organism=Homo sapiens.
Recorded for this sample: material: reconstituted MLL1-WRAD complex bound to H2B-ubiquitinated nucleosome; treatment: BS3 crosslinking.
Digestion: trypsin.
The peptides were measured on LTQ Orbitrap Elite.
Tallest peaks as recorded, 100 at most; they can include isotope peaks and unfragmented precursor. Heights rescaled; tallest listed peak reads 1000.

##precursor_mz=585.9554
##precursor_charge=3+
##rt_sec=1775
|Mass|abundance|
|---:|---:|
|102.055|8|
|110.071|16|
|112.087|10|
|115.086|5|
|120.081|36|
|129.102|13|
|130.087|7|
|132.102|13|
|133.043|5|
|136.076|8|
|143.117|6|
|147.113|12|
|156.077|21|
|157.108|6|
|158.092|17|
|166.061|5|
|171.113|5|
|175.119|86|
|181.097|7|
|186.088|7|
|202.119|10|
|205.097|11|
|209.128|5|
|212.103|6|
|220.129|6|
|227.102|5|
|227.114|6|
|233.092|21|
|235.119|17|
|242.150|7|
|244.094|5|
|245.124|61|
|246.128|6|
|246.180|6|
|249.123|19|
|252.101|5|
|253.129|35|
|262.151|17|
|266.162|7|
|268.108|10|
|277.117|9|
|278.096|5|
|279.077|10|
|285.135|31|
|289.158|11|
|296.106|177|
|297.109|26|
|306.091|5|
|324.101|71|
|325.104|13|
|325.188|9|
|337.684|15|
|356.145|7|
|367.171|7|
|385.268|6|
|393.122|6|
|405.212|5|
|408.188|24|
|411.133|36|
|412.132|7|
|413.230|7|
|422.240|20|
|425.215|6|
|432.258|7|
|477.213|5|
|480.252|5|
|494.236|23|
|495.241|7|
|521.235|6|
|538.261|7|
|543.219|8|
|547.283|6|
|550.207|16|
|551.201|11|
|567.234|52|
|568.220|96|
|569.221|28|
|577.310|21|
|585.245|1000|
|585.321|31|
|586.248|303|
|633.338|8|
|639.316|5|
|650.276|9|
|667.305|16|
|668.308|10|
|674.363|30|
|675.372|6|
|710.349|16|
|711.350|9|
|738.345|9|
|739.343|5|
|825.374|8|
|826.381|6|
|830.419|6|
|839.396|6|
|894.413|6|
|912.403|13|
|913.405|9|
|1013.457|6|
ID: FHKPEEANEPPLNPH (prob. 99%)
Chemical formula: C79H114N22O24
From protein: Histone-lysine N-methyltransferase 2A (KMT2A, Q03164)
Location: 3747-3761
Protein's organism: Homo sapiens
Measured neutral mass: 1754.844 Da
Termini: one end was not made by the enzyme
Fragment annotation: 120.081 = F immonium, 253.129 = y2, 285.135 = b2, 674.363 = y6, 156.077 = y1, 577.310 = y5, 235.119 = y2-18, 110.071 = H immonium, 337.684 = y6^2, 289.158 = y5^2, 102.055 = E immonium, 413.230 = b3, 367.171 = y3, 839.396 = b7, 675.372 = y6+i, 639.316 = b5, 480.252 = y4